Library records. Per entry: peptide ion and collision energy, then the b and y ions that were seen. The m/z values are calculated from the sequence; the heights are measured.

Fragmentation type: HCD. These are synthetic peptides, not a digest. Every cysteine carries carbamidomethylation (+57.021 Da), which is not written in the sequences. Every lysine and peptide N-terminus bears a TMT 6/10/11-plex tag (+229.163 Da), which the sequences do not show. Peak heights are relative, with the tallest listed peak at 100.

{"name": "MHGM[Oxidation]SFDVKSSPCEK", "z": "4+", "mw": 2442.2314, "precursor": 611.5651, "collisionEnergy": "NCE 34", "mass": [1051.45, 936.47, 871.46, 849.43, 841.43, 827.95, 797.91, 762.40, 754.41, 696.90, 647.37, 575.76, 561.29, 555.29, 552.30, 532.28, 526.23, 503.26, 498.27, 468.72, 425.22, 395.18, 381.70, 376.28, 361.21, 351.67, 333.18, 278.15, 249.64], "height": [2, 7, 16, 5, 9, 12, 4, 56, 32, 16, 23, 4, 7, 25, 5, 12, 30, 100, 16, 2, 4, 18, 46, 23, 7, 37, 4, 26, 12], "annotation": ["b(7)", "y(6)", "y(11)²⁺", "y(5)", "b(11)²⁺", "y(10)²⁺", "b(10)²⁺", "y(4)", "y(9)²⁺", "y(8)²⁺", "y(7)²⁺", "b(8)²⁺", "b(11)³⁺", "b(3)", "y(10)³⁺", "b(10)³⁺", "b(7)²⁺", "b(9)³⁺", "b(2)", "b(6)²⁺", "y(5)²⁺", "b(5)²⁺", "y(4)²⁺", "y(1)", "b(1)", "b(4)²⁺", "y(3)²⁺", "b(3)²⁺", "b(2)²⁺"]}

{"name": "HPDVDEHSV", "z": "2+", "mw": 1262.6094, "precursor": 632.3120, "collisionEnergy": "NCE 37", "mass": [922.45, 897.39, 793.40, 685.32, 678.38, 579.31, 573.77, 530.26, 461.73, 397.21, 367.23, 342.18], "height": [100, 11, 80, 6, 12, 35, 24, 34, 18, 38, 99, 21], "annotation": ["b(6)", "y(8)", "b(5)", "y(6)", "b(4)", "b(3)", "b(8)²⁺", "b(7)²⁺", "b(6)²⁺", "b(5)²⁺", "b(1)", "y(3)"]}

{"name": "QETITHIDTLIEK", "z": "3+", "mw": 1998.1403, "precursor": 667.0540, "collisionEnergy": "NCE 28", "mass": [1197.70, 1060.65, 947.56, 939.51, 832.53, 821.47, 812.44, 802.45, 756.95, 747.92, 731.49, 701.40, 691.38, 649.88, 634.84, 618.40, 599.36, 588.32, 584.31, 526.80, 505.32, 470.26, 376.28, 358.23], "height": [1, 12, 48, 8, 26, 2, 13, 35, 1, 25, 28, 13, 48, 5, 77, 94, 12, 5, 89, 48, 80, 100, 33, 1], "annotation": ["y(8)", "y(7)", "y(6)", "b(6)", "y(5)", "y(12)²⁺", "b(12)²⁺", "b(5)", "y(11)²⁺", "b(11)²⁺", "y(4)", "b(4)", "b(10)²⁺", "y(9)²⁺", "b(9)²⁺", "y(3)", "y(8)²⁺", "b(3)", "b(8)²⁺", "b(7)²⁺", "y(2)", "b(6)²⁺", "y(1)", "b(1)"]}

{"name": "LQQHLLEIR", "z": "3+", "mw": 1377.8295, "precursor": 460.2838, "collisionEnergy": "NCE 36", "mass": [1036.59, 908.53, 849.51, 780.47, 736.43, 643.41, 599.37, 546.32, 530.33, 481.80, 471.31, 425.26, 417.25, 390.74, 368.72, 343.25, 288.20, 175.12], "height": [2, 3, 1, 18, 16, 73, 100, 3, 78, 3, 74, 10, 19, 8, 37, 36, 73, 35], "annotation": ["y(8)", "y(7)", "b(5)", "y(6)", "b(4)", "y(5)", "b(3)", "b(7)²⁺", "y(4)", "b(6)²⁺", "b(2)", "b(5)²⁺", "y(3)", "y(6)²⁺", "b(4)²⁺", "b(1)", "y(2)", "y(1)"]}

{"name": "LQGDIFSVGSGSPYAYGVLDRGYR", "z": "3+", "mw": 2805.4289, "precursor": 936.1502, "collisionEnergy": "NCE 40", "mass": [1429.72, 1377.72, 1232.60, 1169.61, 1146.64, 1098.57, 1089.61, 1082.54, 1026.00, 990.55, 952.47, 903.51, 859.42, 779.42, 758.88, 756.45, 715.36, 643.36, 551.30, 549.79, 528.33, 471.31, 468.26, 395.20, 343.25, 276.16, 175.12], "height": [4, 9, 5, 6, 7, 5, 12, 23, 5, 37, 8, 31, 4, 7, 4, 54, 16, 100, 24, 5, 5, 18, 4, 29, 35, 46, 44], "annotation": ["y(12)", "b(12)", "y(23)²⁺", "y(10)", "b(9)", "y(9)", "b(8)", "y(20)²⁺", "y(19)²⁺", "b(7)", "y(18)²⁺", "b(6)", "y(16)²⁺", "y(6)", "y(13)²⁺", "b(5)", "y(12)²⁺", "b(4)", "y(4)", "y(9)²⁺", "b(3)", "b(2)", "y(8)²⁺", "y(3)", "b(1)", "y(4)²⁺", "y(1)"]}

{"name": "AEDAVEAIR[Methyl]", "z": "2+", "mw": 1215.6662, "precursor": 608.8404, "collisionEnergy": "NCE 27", "mass": [1028.55, 916.47, 915.46, 844.42, 787.43, 715.38, 672.40, 616.31, 545.28, 430.25, 373.26, 301.21, 189.13], "height": [59, 30, 57, 59, 21, 20, 82, 14, 100, 22, 59, 18, 98], "annotation": ["b(8)", "y(8)", "b(7)", "b(6)", "y(7)", "b(5)", "y(6)", "b(4)", "b(3)", "b(2)", "y(3)", "b(1)", "y(1)"]}

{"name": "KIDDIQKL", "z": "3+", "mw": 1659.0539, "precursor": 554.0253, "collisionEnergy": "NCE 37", "mass": [1171.71, 1073.64, 1043.65, 960.56, 930.57, 845.53, 815.54, 730.50, 700.51, 617.42, 587.43, 586.36, 522.33, 489.36, 465.79, 408.27, 350.76, 294.22], "height": [3, 5, 3, 6, 13, 16, 5, 24, 1, 18, 4, 17, 8, 18, 100, 51, 4, 12], "annotation": ["b(6)", "y(7)", "b(5)", "y(6)", "b(4)", "y(5)", "b(3)", "y(4)", "b(2)", "y(3)", "b(1)", "b(6)²⁺", "b(5)²⁺", "y(2)", "b(4)²⁺", "b(3)²⁺", "b(2)²⁺", "b(1)²⁺"]}